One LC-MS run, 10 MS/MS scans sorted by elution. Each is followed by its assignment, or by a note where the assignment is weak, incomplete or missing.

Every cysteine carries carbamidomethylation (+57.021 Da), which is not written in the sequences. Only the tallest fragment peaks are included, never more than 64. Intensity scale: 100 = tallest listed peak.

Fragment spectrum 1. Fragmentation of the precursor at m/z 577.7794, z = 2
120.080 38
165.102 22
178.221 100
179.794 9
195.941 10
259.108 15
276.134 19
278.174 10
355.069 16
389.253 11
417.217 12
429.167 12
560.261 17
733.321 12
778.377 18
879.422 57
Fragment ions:
879.422: y6
120.080: imm. F
276.134: b2
778.377: y5
259.108: b2-NH3
389.253: y2
Proposed peptide: FQTMEEK(+114.04)K
Assignment confidence: moderate
Lower-ranked matches: FQTMEEKK(+114.04) - very low
Too few site-determining ions to place the modification firmly.

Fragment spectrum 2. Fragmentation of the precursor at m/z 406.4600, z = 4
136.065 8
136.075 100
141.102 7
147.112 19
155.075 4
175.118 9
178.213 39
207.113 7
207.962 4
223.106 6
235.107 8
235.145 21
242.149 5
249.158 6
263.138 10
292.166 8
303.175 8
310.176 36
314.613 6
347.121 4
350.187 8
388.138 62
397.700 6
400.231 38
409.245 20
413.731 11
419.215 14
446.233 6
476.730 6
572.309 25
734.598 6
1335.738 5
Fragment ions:
136.075: imm. Y
310.176: y2
572.309: y4
409.245: y3
147.112: y1
292.166: y2-H2O
476.730: b7++
Proposed peptide: SRK(+114.04)ESYSVYVYK
Assignment confidence: high
Formula: C73H111N19O23; Theoretical neutral mass: 1621.8100 Da; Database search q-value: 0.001; Residues whose order the peaks leave open: S1-S7

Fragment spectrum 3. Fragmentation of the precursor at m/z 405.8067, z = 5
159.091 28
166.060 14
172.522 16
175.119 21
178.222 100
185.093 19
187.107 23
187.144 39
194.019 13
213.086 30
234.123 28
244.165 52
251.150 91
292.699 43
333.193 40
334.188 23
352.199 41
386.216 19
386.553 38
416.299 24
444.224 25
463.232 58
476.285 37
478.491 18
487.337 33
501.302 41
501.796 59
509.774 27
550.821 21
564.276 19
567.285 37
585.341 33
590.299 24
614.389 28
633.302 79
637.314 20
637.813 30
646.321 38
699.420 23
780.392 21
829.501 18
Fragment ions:
463.232: LHPD internal
352.199: b3
333.193: y2
187.144: a2
646.321: y9++
637.813: y9-NH3++
159.091: imm. W
444.224: y3-NH3
590.299: y4
334.188: b3-H2O
637.314: y9-H2O++
564.276: b5
Proposed peptide: TLHPDLGTDKDK(+114.04)EQWK
Assignment confidence: moderate
Lower-ranked matches: TLHPDLGTDK(+114.04)DKEQWK - very low
Too few site-determining ions to place the modification firmly.

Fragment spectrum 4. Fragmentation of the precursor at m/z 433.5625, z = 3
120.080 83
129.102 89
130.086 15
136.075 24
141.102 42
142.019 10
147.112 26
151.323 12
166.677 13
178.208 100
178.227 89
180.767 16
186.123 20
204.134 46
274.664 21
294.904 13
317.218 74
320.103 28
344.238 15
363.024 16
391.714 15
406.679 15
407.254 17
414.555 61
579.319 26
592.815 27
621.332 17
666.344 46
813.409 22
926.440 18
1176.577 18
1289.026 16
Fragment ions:
129.102: y1-H2O
120.080: imm. F
317.218: y3
204.134: y2
666.344: y6
147.112: y1
813.409: y7
186.123: y2-H2O
130.086: y1-NH3
Proposed peptide: K(+114.04)DKFSFDLGK
Assignment confidence: low
Lower-ranked matches: KDK(+114.04)FSFDLGK - low
Too few site-determining ions to place the modification firmly.

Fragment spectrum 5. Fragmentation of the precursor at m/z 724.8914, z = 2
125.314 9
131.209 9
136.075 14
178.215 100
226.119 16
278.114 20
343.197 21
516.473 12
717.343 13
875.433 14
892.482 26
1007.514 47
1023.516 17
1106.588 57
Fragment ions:
1106.588: y9
1007.514: y8
892.482: y7
343.197: b4
226.119: b3-H2O
Proposed peptide: ATAVVDGAFK(+114.04)EVK
Assignment confidence: moderate
Lower-ranked matches: ATAVVDGAFKEVK(+114.04) - very low
Too few site-determining ions to place the modification firmly.

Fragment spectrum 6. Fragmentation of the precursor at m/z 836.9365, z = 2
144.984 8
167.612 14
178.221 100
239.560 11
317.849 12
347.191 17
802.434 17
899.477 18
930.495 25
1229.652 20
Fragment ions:
930.495: y8
1229.652: y10
347.191: y3
802.434: y7
Proposed peptide: K(+114.04)GGSWIQEINVAEK
Assignment confidence: high
Formula: C73H117N21O24; Theoretical neutral mass: 1671.8580 Da; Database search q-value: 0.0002; Residues whose order the peaks leave open: K1-S4, W5-I6, E8-V11, A12-K14

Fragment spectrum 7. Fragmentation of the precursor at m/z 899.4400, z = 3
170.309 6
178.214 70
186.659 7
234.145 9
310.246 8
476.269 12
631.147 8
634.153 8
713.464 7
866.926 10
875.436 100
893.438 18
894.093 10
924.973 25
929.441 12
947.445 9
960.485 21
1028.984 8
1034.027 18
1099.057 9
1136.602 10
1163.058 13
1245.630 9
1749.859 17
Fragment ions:
875.436: y15++
924.973: y16++
960.485: y17++
1034.027: y18++
893.438: precursor-H2O+++
1749.859: y15
1163.058: y20++
476.269: y4
929.441: b7-H2O
866.926: y15-NH3++
1136.602: y9
234.145: y2
947.445: b7
Proposed peptide: EK(+114.04)EEFAVPENSSVQQFKEEISK
Assignment confidence: high
Formula: C117H182N30O43; Theoretical neutral mass: 2695.2977 Da; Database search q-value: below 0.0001; Residues whose order the peaks leave open: E1-K2, P8-V13, Q14-E18, E19-I20, S21-K22

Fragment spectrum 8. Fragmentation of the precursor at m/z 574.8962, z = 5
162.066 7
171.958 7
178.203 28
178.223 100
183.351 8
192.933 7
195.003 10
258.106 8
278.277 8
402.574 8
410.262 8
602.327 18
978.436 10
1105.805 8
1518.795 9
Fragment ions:
602.327: y5
978.436: y8
Proposed peptide: GKEFEFSQLPLKVEFLECSAK(+114.04)GGR
Assignment confidence: low

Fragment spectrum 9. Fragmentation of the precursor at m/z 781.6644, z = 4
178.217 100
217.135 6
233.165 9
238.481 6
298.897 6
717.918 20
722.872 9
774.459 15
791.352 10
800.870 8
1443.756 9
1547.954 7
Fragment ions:
717.918: y11++
774.459: y12++
233.165: a2
Proposed peptide: FLDGNELTLADCNLLPK(+114.04)LHIVQVVCK
Assignment confidence: low
Lower-ranked matches: FLDGNELTLADCNLLPKLHIVQVVCK(+114.04) - very low
Too few site-determining ions to place the modification firmly.

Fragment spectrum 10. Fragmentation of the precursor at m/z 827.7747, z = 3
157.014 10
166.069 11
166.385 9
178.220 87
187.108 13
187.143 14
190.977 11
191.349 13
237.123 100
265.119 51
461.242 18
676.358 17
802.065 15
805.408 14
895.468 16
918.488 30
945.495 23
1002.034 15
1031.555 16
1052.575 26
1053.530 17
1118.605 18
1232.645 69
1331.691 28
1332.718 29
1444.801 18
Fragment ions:
237.123: a2
1232.645: y10
265.119: b2
918.488: y7
1052.575: y18++
945.495: y16++
1118.605: y9
461.242: b4-H2O
1444.801: y12
676.358: y5
1002.034: y17++
805.408: y6
Proposed peptide: TYLTITDTQLVNSLLEK(+114.04)ASEK
Assignment confidence: high
Formula: C108H181N27O39; Theoretical neutral mass: 2480.3010 Da; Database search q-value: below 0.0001; Residues whose order the peaks leave open: T1-Y2, T6-Q9, L10-V11, S13-L14, K17-K21

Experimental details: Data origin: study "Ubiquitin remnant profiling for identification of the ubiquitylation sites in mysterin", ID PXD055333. Species of origin: Homo sapiens. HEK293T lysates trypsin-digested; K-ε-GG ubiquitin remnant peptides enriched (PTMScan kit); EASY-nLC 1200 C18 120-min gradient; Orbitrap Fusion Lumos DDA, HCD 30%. The sample: strain: HEK293T; material: cells; extract: K-ε-GG ubiquitin remnant peptide enrichment. Digestion: trypsin. Acquired on Orbitrap Fusion Lumos with HCD.